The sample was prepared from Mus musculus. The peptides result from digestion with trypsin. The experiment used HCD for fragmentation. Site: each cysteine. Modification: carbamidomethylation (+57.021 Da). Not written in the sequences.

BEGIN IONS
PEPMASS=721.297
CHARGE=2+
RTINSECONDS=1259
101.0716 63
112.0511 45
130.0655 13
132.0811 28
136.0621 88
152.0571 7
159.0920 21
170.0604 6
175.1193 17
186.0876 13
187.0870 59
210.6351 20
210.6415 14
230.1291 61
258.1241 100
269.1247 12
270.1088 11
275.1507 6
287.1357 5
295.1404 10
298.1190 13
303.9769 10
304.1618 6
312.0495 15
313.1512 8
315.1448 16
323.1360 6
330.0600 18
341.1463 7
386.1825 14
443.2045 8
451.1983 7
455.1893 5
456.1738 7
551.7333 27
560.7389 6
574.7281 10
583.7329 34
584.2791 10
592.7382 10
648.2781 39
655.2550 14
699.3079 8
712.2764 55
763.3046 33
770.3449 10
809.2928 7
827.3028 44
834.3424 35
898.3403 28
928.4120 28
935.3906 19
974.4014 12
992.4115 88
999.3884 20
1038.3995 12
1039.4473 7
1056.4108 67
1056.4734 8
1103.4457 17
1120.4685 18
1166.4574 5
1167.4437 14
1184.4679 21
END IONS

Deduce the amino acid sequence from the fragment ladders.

Precursor m/z 721.297 at 2+ works out to 1440.579 Da neutral mass.

Beginning at water plus a proton (19.018), read the y ions from the C-terminus:
y1 175.1193: +156.1015 = R
y2 304.1618: +129.0425 = E
y3 451.1983: +147.0365 = M(+15.99)
y5 655.2550: +204.0567 = a gap that fits G + M(+15.99) (order open)
y6 712.2764: +57.0214 = G
y7 827.3028: +115.0264 = D
y8 898.3403: +71.0375 = A
y9 999.3884: +101.0481 = T
y10 1056.4108: +57.0224 = G
y11 1184.4679: +128.0571 = Q
Intact peptide (MH+) less the final y ion: 257.12 = a gap that fits A + W, or E + K, or E + Q (order open)

In the b series, reading runs from the N-terminus and begins at a proton (1.007):
b2 258.1241: +257.1168 = a gap that fits A + W, or E + Q (order open)
b3 386.1825: +128.0584 = Q
b4 443.2045: +57.0220 = G

What the steps support is [257.1168 Da]QGTADG[204.0567 Da]M[Oxidation]ER; they leave the rest open.

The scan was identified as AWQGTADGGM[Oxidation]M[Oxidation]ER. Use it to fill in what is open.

- AW: calculated 257.116, observed 257.1168
- GM[Oxidation]: calculated 204.057, observed 204.0567
The whole peptide comes to 1440.576 Da, against 1440.579 measured.

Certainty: 99%
Labelled peaks: 175.12: y1, 304.16: y2, 451.20: y3, 655.26: y5, 712.28: y6, 827.30: y7, 898.34: y8, 999.39: y9, 1056.41: y10, 1184.47: y11, 592.74: y11(2+), 258.12: b2, 386.18: b3, 443.20: b4, 287.14: y2-NH3, 648.28: y6-CH4SO, 763.30: y7-CH4SO, 809.29: y7-H2O, 834.34: y8-CH4SO, 935.39: y9-CH4SO, 992.41: y10-CH4SO, 1038.40: y10-H2O, 1120.47: y11-CH4SO, 1166.46: y11-H2O, 1167.44: y11-NH3, 560.74: y11-CH4SO(2+), 583.73: y11-H2O(2+), 230.13: a2, 101.07: imm Q, 159.09: imm W